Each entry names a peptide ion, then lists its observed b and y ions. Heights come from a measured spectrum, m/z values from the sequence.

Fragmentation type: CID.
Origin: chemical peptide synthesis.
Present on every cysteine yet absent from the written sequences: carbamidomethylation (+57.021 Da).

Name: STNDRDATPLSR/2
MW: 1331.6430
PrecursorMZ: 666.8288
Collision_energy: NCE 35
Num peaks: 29
189.087 2 b2
262.151 28 y2
303.130 9 b3
345.146 5 b6++
375.235 21 y3
380.665 1 b7++
418.157 12 b4
431.188 8 b8++
458.254 999 y8++
472.288 243 y4
479.715 19 b9++
515.767 73 y9++
536.257 11 b10++
572.789 18 y10++
573.336 90 y5
574.258 115 b5
579.773 15 b11++
623.313 55 y11++
644.373 799 y6
689.285 353 b6
759.400 124 y7
760.322 103 b7
861.370 182 b8
915.501 11 y8
958.422 7 b9
1030.528 12 y9
1071.506 87 b10
1144.571 3 y10
1158.539 103 b11

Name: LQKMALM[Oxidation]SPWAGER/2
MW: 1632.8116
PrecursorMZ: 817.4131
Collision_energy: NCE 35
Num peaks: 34
242.150 51 b2
304.162 10 y2
361.183 75 y3
370.245 49 b3
401.696 6 y7++
416.725 22 b7++
432.220 67 y4
460.241 6 b8++
475.213 5 y8++
501.285 230 b4
531.755 7 y9++
567.274 10 y10++
572.323 139 b5
618.299 46 y5
632.794 35 y11++
637.325 16 b11++
685.407 205 b6
696.842 999 y12++
715.352 401 y6
730.357 18 b13++
760.871 57 y13++
802.384 591 y7
832.442 110 b7
919.474 120 b8
949.420 428 y8
1016.527 15 b9
1062.504 420 y9
1133.541 569 y10
1202.606 52 b10
1264.581 540 y11
1273.643 75 b11
1330.665 10 b12
1392.676 145 y12
1459.707 89 b13

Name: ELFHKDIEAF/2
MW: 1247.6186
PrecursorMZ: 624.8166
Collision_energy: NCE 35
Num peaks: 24
237.123 184 y2
243.134 102 b2
328.182 2 b5++
366.166 37 y3
385.695 4 b6++
390.202 39 b3
430.219 148 y7++
442.237 42 b7++
479.250 13 y4
503.753 511 y8++
506.759 160 b8++
527.261 179 b4
542.277 999 b9++
560.295 156 y9++
594.277 43 y5
655.356 47 b5
722.372 206 y6
770.383 51 b6
859.431 235 y7
883.467 162 b7
1006.499 111 y8
1012.510 230 b8
1083.547 63 b9
1119.583 8 y9

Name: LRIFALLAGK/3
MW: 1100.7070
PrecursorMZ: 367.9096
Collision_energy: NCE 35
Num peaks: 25
138.089 3 y3++
147.113 27 y1
192.142 3 b3++
194.631 259 y4++
204.134 146 y2
251.173 256 y5++
265.676 45 b4++
270.192 18 b2
275.171 768 y3
301.195 302 b5++
357.737 931 b6++
360.226 19 y7++
383.277 16 b3
388.255 999 y4
414.279 872 b7++
449.797 270 b8++
478.308 15 b9++
494.819 19 y9++
501.340 233 y5
530.345 50 b4
572.377 76 y6
601.382 375 b5
714.466 319 b6
719.445 1 y7
827.550 6 b7

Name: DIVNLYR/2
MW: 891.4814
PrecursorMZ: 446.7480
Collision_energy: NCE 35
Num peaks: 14
175.119 25 y1
229.118 382 b2
283.158 30 y4++
328.187 165 b3
332.692 67 y5++
338.182 154 y2
389.235 14 y6++
442.230 1 b4
451.266 31 y3
555.314 101 b5
565.309 372 y4
664.378 999 y5
718.377 37 b6
777.462 1 y6

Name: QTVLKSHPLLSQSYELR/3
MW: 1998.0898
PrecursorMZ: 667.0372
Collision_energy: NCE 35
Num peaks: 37
209.126 3 y3++
230.114 22 b2
288.203 249 y2
329.182 22 b3
329.200 22 b6++
334.174 15 y5++
398.203 32 y6++
417.246 53 y3
442.266 16 b4
446.256 11 b8++
498.261 36 y8++
502.798 70 b9++
559.340 100 b10++
570.361 30 b5
580.309 157 y4
602.856 79 b11++
603.330 999 y10++
657.393 520 b6
667.341 30 y5
671.859 25 y11++
710.401 49 b13++
715.375 107 y12++
779.423 122 y13++
794.452 112 b7
795.400 166 y6
835.965 218 y14++
856.454 137 b15++
882.432 460 y7
891.505 48 b8
912.996 22 b16++
936.023 34 y16++
995.516 410 y8
1004.589 15 b9
1108.600 27 y9
1117.673 9 b10
1204.705 12 b11
1205.652 64 y10

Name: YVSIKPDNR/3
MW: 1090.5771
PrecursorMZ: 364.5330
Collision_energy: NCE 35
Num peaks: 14
145.085 1 y2++
175.119 9 y1
251.124 9 y4++
263.139 204 b2
289.162 34 y2
296.179 5 b5++
315.172 16 y5++
344.705 4 b6++
404.189 2 y3
415.230 999 y7++
463.255 1 b4
464.764 65 y8++
501.242 19 y4
629.337 3 y5

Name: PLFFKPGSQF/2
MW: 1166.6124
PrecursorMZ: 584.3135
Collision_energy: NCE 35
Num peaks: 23
166.086 2 y1
211.144 222 b2
294.145 9 y2
317.192 1 b5++
332.177 1 y6++
358.213 153 b3
381.177 3 y3
394.229 1 b7++
405.711 2 y7++
438.198 4 y4
479.245 40 y8++
501.774 135 b9++
505.281 103 b4
535.251 276 y5
633.376 111 b5
663.346 182 y6
730.429 5 b6
787.450 10 b7
810.414 391 y7
874.482 40 b8
957.483 999 y8
1002.541 24 b9
1070.567 85 y9